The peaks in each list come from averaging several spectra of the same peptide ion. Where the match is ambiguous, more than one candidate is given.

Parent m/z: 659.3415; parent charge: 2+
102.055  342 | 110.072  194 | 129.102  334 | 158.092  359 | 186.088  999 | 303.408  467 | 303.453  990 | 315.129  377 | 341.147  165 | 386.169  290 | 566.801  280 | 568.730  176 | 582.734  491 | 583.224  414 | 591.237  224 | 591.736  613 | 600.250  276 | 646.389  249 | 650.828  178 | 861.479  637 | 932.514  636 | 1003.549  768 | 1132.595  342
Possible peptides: {"NAEAASQSAAAAKK": "90%"}
Modifications: none | Calculated monoisotopic mass: 1316.6684 Da | Matched intensity: 59% | Bonds covered: 5 of 13
Annotation: 646.389 y7+; 861.479 y9+; 932.514 y10+; 1003.549 y11+; 1132.595 y12+; 566.801 y12++; 186.088 b2+; 315.129 b3+; 386.169 b4+; 129.102 y1-H2O+; 158.092 a2+; 650.828 parent-NH3++; 102.055 imm. E

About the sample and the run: Organism(s): Escherichia coli. Peptides were fragmented with HCD.